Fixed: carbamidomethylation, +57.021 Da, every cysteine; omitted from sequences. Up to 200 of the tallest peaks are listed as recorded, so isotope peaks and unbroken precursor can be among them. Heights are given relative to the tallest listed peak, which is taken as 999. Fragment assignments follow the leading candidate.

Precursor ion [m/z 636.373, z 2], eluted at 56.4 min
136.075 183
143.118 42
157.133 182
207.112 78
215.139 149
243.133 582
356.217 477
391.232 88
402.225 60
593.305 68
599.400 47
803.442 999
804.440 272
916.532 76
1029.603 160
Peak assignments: 593.305 is y5, 803.442 is y7 +PI, 402.225 is y7++, 916.532 is y8 +L, 1029.603 is y9 +L, 243.133 is b2 +IE, 356.217 is b3 +L, 215.139 is a2, 804.440 is y7 isotope
Call: IELLPILSSMR
P(correct): 0.90
Other contenders: none close
Modifications: none; Elemental formula: C57H102N14O16S; Explained intensity: 82%; Protein match: Rab-GAP TBC domain-containing protein (NEZAVI_LOCUS10515, A0A9P0HGC1); Protein's organism: Nezara viridula; Precursor neutral mass: 1270.731 Da; Stretches of unproven order: I1-E2, P5-I6, L7-R11

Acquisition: Species of origin: Nezara viridula. Salivary glands from four mature females dissected, crushed and sonicated in extraction buffer; reduced, alkylated, cleaned up with a 2D Clean-Up Kit, digested in solution with trypsin; LC-MS/MS on Q Exactive Plus, positive ion mode. Sample conditions: material: salivary glands; sex and stage: mature female; extract: soluble protein extract, trypsin digest. Protease used: trypsin. Instrument of acquisition: Q Exactive Plus.